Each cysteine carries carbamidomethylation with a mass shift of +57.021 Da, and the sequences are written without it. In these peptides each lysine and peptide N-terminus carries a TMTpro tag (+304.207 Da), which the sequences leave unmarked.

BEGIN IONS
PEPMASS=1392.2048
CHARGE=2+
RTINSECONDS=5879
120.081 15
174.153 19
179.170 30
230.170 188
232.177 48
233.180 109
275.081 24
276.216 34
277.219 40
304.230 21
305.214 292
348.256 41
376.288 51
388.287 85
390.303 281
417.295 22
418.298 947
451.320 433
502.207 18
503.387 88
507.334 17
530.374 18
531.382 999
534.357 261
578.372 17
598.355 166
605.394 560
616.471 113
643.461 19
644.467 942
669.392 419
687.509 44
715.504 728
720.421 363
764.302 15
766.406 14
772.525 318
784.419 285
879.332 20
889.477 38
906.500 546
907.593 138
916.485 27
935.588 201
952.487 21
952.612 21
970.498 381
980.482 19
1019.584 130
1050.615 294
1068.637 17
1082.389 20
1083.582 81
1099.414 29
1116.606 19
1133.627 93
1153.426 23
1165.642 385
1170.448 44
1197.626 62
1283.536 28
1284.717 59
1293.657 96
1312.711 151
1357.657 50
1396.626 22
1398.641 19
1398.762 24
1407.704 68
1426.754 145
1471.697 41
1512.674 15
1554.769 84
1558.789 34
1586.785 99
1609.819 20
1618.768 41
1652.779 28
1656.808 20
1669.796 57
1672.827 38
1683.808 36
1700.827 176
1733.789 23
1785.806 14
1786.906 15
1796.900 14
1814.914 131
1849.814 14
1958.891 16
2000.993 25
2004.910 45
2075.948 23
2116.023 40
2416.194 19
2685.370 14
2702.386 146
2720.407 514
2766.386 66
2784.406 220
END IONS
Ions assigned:
451.320  y1
598.355  y2
669.392  y3
784.419  y4
970.498  y5
1083.582  y6
1197.626  y7
1357.657  y8
1471.697  y9
1618.768  y10
1733.789  y11
418.298  b1
531.382  b2
644.467  b3
715.504  b4
772.525  b5
935.588  b6
1050.615  b7
1165.642  b8
1312.711  b9
1426.754  b10
1586.785  b11
1700.827  b12
534.357  y2-CH4SO
605.394  y3-CH4SO
720.421  y4-CH4SO
766.406  y4-H2O
906.500  y5-CH4SO
952.487  y5-H2O
1019.584  y6-CH4SO
1133.627  y7-CH4SO
1293.657  y8-CH4SO
1407.704  y9-CH4SO
1554.769  y10-CH4SO
1669.796  y11-CH4SO
2004.910  y14-CH4SO
2075.948  y15-CH4SO
1683.808  b12-NH3
390.303  a1
503.387  a2
616.471  a3
687.509  a4
907.593  a6
1284.717  a9
1398.762  a10
1558.789  a11
1672.827  a12
275.081  internal-NC
502.207  internal-NCNI
120.081  imm(F)
305.214  intact tag
Shortlist:
1) LLLAGYDDFNCNIWDAM[Oxidation]K (almost certain, 99%)
PTMs: oxidation on M17
Source protein: Guanine nucleotide-binding protein G(I)/G(S)/G(T) subunit beta-2 (Gnb2, P54313)
Residues: 284-301
Species: Rattus norvegicus
Measured neutral mass: 2782.395 Da

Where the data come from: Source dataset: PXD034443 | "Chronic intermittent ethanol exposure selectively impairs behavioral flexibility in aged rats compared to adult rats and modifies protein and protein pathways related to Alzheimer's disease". The biological material was derived from Rattus norvegicus. Sample details: material: hippocampus; time: aged (70 weeks old at start); tmt mix: ethanol gavage and water gavage rats; fraction: 11. Proteolysis: trypsin. Acquired on Q Exactive HF.